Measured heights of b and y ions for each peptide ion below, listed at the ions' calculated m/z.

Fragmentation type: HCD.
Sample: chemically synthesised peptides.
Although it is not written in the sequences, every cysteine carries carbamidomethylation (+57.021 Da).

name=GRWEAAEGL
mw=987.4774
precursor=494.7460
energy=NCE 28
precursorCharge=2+
| m/e | I (%) | ion |
| --- | --- | --- |
| 132.10 | 43 | y1 |
| 189.12 | 56 | y2 |
| 214.13 | 2 | b2 |
| 300.65 | 1 | b5++ |
| 318.17 | 4 | y3 |
| 336.17 | 2 | b6++ |
| 389.20 | 2 | y4 |
| 400.69 | 2 | b7++ |
| 429.20 | 1 | b8++ |
| 529.25 | 12 | b4 |
| 600.29 | 18 | b5 |
| 671.33 | 48 | b6 |
| 800.37 | 100 | b7 |
| 857.39 | 50 | b8 |
$$$$

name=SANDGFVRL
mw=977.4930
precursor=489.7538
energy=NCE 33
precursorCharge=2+
| m/e | I (%) | ion |
| --- | --- | --- |
| 132.10 | 4 | y1 |
| 159.08 | 45 | b2 |
| 267.67 | 1 | y4++ |
| 273.12 | 4 | b3 |
| 288.20 | 23 | y2 |
| 353.70 | 1 | y6++ |
| 387.27 | 34 | y3 |
| 388.15 | 5 | b4 |
| 410.72 | 3 | y7++ |
| 445.17 | 1 | b5 |
| 534.34 | 22 | y4 |
| 591.36 | 100 | y5 |
| 706.39 | 67 | y6 |
| 820.43 | 91 | y7 |
| 847.41 | 2 | b8 |
| 891.47 | 4 | y8 |
$$$$

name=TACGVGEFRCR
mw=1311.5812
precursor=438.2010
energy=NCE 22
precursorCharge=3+
| m/e | I (%) | ion |
| --- | --- | --- |
| 173.09 | 13 | b2 |
| 175.12 | 1 | y1 |
| 319.66 | 3 | y4++ |
| 333.12 | 1 | b3 |
| 384.18 | 1 | y5++ |
| 390.14 | 1 | b4 |
| 412.70 | 4 | y6++ |
| 462.23 | 3 | y7++ |
| 489.21 | 1 | b5 |
| 490.74 | 27 | y8++ |
| 570.76 | 100 | y9++ |
| 606.27 | 14 | y10++ |
| 638.32 | 1 | y4 |
$$$$

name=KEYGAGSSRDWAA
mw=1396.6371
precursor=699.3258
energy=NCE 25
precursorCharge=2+
| m/e | I (%) | ion |
| --- | --- | --- |
| 161.09 | 5 | y2 |
| 258.14 | 20 | b2 |
| 347.16 | 15 | b7++ |
| 347.17 | 15 | y3 |
| 421.21 | 23 | b3 |
| 478.23 | 7 | b4 |
| 526.24 | 22 | b10++ |
| 549.27 | 21 | b5 |
| 570.76 | 7 | y11++ |
| 606.29 | 6 | b6 |
| 618.30 | 2 | y5 |
| 619.28 | 40 | b11++ |
| 635.28 | 6 | y12++ |
| 654.80 | 100 | b12++ |
| 693.32 | 5 | b7 |
| 705.33 | 10 | y6 |
| 780.35 | 2 | b8 |
| 792.36 | 9 | y7 |
| 849.38 | 41 | y8 |
| 920.42 | 18 | y9 |
| 936.45 | 3 | b9 |
| 977.44 | 47 | y10 |
| 1051.48 | 17 | b10 |
| 1140.51 | 87 | y11 |
| 1269.55 | 42 | y12 |
$$$$

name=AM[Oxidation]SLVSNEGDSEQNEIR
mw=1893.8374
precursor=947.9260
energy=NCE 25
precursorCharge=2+
| m/e | I (%) | ion |
| --- | --- | --- |
| 175.12 | 21 | y1 |
| 219.08 | 29 | b2 |
| 288.20 | 17 | y2 |
| 306.11 | 28 | b3 |
| 417.25 | 10 | y3 |
| 419.20 | 41 | b4 |
| 518.26 | 40 | b5 |
| 531.29 | 17 | y4 |
| 588.76 | 1 | y10++ |
| 605.30 | 8 | b6 |
| 645.78 | 1 | y11++ |
| 659.35 | 16 | y5 |
| 689.30 | 3 | y12++ |
| 719.34 | 5 | b7 |
| 738.83 | 3 | y13++ |
| 788.39 | 9 | y6 |
| 795.37 | 3 | y14++ |
| 838.89 | 9 | y15++ |
| 848.38 | 13 | b8 |
| 875.42 | 24 | y7 |
| 905.40 | 1 | b9 |
| 912.41 | 2 | y16++ |
| 990.45 | 10 | y8 |
| 1020.43 | 5 | b10 |
| 1047.47 | 52 | y9 |
| 1107.46 | 1 | b11 |
| 1176.51 | 20 | y10 |
| 1236.50 | 2 | b12 |
| 1290.56 | 24 | y11 |
| 1364.56 | 1 | b13 |
| 1377.59 | 100 | y12 |
| 1476.66 | 32 | y13 |
| 1589.74 | 3 | y14 |
| 1607.65 | 2 | b15 |
| 1676.77 | 8 | y15 |
| 1720.73 | 2 | b16 |
$$$$

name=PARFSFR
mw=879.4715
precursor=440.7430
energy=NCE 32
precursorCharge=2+
| m/e | I (%) | ion |
| --- | --- | --- |
| 169.10 | 25 | b2 |
| 175.12 | 100 | y1 |
| 325.20 | 28 | b3 |
| 356.70 | 12 | y5++ |
| 392.22 | 10 | y6++ |
| 409.22 | 13 | y3 |
| 556.29 | 77 | y4 |
| 559.30 | 28 | b5 |
| 706.37 | 49 | b6 |
$$$$